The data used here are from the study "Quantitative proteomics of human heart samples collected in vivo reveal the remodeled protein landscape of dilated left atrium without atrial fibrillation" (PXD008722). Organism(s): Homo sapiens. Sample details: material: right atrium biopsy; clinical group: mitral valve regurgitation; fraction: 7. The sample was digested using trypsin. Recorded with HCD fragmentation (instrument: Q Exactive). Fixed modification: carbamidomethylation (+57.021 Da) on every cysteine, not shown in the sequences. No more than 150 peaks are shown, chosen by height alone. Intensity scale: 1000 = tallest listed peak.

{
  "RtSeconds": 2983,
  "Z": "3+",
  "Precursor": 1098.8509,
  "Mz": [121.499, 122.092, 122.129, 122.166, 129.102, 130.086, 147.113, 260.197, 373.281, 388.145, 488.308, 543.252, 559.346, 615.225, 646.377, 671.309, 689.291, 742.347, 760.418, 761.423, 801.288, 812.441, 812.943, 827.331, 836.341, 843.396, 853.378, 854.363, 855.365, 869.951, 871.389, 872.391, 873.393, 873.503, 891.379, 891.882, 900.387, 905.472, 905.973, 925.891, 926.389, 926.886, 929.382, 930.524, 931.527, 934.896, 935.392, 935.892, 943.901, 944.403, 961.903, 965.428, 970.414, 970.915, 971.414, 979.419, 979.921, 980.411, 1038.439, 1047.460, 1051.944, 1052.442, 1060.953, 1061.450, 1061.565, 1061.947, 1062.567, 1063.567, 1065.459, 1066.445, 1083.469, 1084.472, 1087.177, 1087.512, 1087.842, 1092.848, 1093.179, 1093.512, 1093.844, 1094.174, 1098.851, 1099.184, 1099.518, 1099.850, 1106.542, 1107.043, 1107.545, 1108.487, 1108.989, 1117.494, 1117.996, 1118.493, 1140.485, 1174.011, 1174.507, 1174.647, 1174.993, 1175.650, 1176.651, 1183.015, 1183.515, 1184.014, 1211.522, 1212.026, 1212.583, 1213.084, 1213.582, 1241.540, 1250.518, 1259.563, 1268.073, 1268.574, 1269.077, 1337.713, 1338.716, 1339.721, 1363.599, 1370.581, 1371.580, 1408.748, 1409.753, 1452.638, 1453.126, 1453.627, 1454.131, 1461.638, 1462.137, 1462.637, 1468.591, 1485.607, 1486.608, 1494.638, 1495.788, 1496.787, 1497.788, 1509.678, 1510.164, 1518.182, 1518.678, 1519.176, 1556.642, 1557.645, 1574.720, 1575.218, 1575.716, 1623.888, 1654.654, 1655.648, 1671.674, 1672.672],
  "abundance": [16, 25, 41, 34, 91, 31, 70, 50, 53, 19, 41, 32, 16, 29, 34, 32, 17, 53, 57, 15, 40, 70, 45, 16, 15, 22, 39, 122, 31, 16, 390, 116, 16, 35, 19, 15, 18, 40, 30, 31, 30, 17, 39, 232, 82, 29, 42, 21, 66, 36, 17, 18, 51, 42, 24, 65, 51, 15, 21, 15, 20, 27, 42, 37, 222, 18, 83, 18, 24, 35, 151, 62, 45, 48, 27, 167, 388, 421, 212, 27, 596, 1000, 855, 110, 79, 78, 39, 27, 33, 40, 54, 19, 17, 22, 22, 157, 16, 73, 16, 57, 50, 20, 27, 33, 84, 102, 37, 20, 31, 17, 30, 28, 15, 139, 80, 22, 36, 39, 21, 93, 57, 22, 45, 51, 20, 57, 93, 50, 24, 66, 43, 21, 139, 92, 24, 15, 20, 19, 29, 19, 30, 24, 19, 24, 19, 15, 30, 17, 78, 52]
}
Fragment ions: y1-H2O 129.102; y1-NH3 130.086; y1 147.113; y2 260.197; y3 373.281; internal NSAD 388.145; y4 488.308; b4 543.252; y5 559.346; internal PDGTED 615.225; y6 646.377; b5 671.309; b6 742.347; y7 760.418; y7 iso1 761.423; y15^2+ 812.441; y15^2+ iso1 812.943; b15-H2O^2+ 827.331; b15^2+ 836.341; a7 843.396; b7-H2O 853.378; b7-NH3 854.363; b7-NH3 iso1 855.365; y16^2+ 869.951; b7 871.389; b7 iso1 872.391; b7 iso2 873.393; y8 873.503; b16-H2O^2+ 891.379; b16-H2O^2+ iso1 891.882; b16^2+ 900.387; y17^2+ 905.472; y17^2+ iso1 905.973; y9 930.524; y9 iso1 931.527; b17-H2O^2+ 934.896; b17-NH3^2+ 935.392; b17-NH3^2+ iso1 935.892; b17^2+ 943.901; b17^2+ iso1 944.403; b18-H2O^2+ 970.414; b18-H2O^2+ iso1 970.915; b18-H2O^2+ iso2 971.414; b18^2+ 979.419; b18^2+ iso1 979.921; b19-H2O^2+ 1051.944; b19-H2O^2+ iso1 1052.442; b19^2+ 1060.953; b19^2+ iso1 1061.450; y10 1061.565; b19^2+ iso2 1061.947; y10 iso1 1062.567; y10 iso2 1063.567; b9-H2O 1065.459; b9-NH3 1066.445; b9 1083.469; b9 iso1 1084.472; p-H2O^3+ 1092.848; p-NH3^3+ 1093.179; p-NH3^3+ iso1 1093.512; p-NH3^3+ iso2 1093.844; p-NH3^3+ iso3 1094.174; p^3+ 1098.851; p^3+ iso1 1099.184; p^3+ iso2 1099.518; p^3+ iso3 1099.850; y21^2+ 1106.542; y21^2+ iso1 1107.043; y21^2+ iso2 1107.545; b20-H2O^2+ 1108.487; b20-H2O^2+ iso1 1108.989; b20^2+ 1117.494; b20^2+ iso1 1117.996; b20^2+ iso2 1118.493; b10 1140.485; b21-H2O^2+ 1174.011; b21-H2O^2+ iso1 1174.507; y11 1174.647; y11 iso1 1175.650; y11 iso2 1176.651; b21^2+ 1183.015; b21^2+ iso1 1183.515; b21^2+ iso2 1184.014; b22^2+ 1211.522; b22^2+ iso1 1212.026; y23^2+ 1212.583; y23^2+ iso1 1213.084; y23^2+ iso2 1213.582; b11 1241.540; b23^2+ 1268.073; b23^2+ iso1 1268.574; b23^2+ iso2 1269.077; y12 1337.713; y12 iso1 1338.716; y12 iso2 1339.721; b12 1370.581; b12 iso1 1371.580; y13 1408.748; y13 iso1 1409.753; b27-H2O^2+ 1452.638; b27-NH3^2+ 1453.126; b27-NH3^2+ iso1 1453.627; b27-NH3^2+ iso2 1454.131; b27^2+ 1461.638; b27^2+ iso1 1462.137; b27^2+ iso2 1462.637; b13-NH3 1468.591; b13 1485.607; b13 iso1 1486.608; y14 1495.788; y14 iso1 1496.787; y14 iso2 1497.788; b28-NH3^2+ 1509.678; b28^2+ 1518.182; b28^2+ iso1 1518.678; b28^2+ iso2 1519.176; b14 1556.642; b14 iso1 1557.645; b29^2+ 1574.720; b29^2+ iso1 1575.218; b29^2+ iso2 1575.716; y15 1623.888; b15-NH3 1654.654; b15-NH3 iso1 1655.648; b15 1671.674; b15 iso1 1672.672
Best hit: QREEQAEPDGTEDADKSAYLMGLNSADLLK (prob. 99%)
Mods: none; Monoisotopic mass: 3293.5358 Da; Mass error: -1.5 ppm; Share of listed intensity explained: 94%; Cleavages seen: 25 of 29; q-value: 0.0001; Source protein: Myosin-6 (MYH6, P13533); Residues: 369-398; Protein's organism: Homo sapiens